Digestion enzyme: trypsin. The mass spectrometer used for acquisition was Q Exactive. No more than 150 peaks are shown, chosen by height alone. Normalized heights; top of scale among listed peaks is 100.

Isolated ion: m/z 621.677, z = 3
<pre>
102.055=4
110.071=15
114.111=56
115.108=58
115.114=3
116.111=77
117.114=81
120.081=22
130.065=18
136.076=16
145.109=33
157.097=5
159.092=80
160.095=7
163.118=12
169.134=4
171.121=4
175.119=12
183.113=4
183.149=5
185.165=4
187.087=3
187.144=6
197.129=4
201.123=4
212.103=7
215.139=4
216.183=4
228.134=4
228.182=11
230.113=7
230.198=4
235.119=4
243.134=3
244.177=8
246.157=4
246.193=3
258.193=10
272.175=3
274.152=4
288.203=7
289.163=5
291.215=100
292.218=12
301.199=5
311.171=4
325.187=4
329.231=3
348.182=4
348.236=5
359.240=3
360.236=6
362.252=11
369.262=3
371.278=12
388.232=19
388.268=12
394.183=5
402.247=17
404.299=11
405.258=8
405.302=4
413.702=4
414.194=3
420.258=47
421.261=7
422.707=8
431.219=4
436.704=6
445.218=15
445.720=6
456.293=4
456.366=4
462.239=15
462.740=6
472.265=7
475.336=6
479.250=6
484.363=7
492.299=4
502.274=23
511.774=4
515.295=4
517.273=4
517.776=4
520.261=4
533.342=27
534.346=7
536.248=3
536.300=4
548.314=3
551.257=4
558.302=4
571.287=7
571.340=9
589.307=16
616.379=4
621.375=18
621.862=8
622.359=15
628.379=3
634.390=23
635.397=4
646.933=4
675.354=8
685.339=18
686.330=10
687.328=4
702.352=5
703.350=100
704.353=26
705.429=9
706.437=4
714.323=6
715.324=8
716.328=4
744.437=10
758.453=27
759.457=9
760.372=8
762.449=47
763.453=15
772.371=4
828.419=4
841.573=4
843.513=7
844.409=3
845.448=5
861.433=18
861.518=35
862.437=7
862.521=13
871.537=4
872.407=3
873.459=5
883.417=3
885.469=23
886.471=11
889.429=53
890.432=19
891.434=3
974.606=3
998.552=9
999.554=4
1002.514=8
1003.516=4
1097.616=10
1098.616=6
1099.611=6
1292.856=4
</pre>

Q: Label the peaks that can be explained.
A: {"291.22": "y1 +K(itraq4)", "420.26": "y2 +E", "533.34": "y3 +L", "634.39": "y4 +T", "705.43": "y5 +A", "762.45": "y6 +G", "861.52": "y7 +V", "974.61": "y8 +I", "289.16": "b2 +(itraq4)-GS", "388.23": "b3 +V", "502.27": "b4 +N", "589.31": "b5 +S", "703.35": "b6 +N", "889.43": "b7 +W", "1002.51": "b8 +I", "402.25": "y2-H2O", "616.38": "y4-H2O", "744.44": "y6-H2O", "843.51": "y7-H2O", "685.34": "b6-H2O", "686.33": "b6-NH3", "872.41": "b7-NH3", "360.24": "a3", "675.35": "a6", "861.43": "a7", "157.10": "internal-VG", "187.14": "internal-TL-CO", "197.13": "internal-TL-H2O", "212.10": "internal-GAT-H2O", "215.14": "internal-TL", "228.13": "internal-VGA", "230.11": "internal-GAT", "243.13": "internal-LE", "102.06": "imm. E", "159.09": "imm. W", "145.11": "cleaved tag", "114.11": "reporter", "115.11": "reporter", "115.11": "reporter", "116.11": "reporter", "117.11": "reporter", "160.10": "imm. W isotope", "292.22": "y1 isotope", "421.26": "y2 isotope", "534.35": "y3 isotope", "635.40": "y4 isotope", "687.33": "b6-NH3 isotope", "704.35": "b6 isotope", "706.44": "y5 isotope", "763.45": "y6 isotope", "862.44": "a7 isotope", "862.52": "y7 isotope", "890.43": "b7 isotope", "891.43": "b7 2nd isotope", "1003.52": "b8 isotope"}

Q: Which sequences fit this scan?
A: (itraq4)-GSVNSNWIVGATLEK(itraq4) (confidence 99%)

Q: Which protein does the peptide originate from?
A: Mitochondrial import receptor subunit TOM40 homolog (Tomm40, Q9QYA2), residues 316 to 330.

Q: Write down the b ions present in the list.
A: b2, b3, b4, b5, b6, b7 and b8.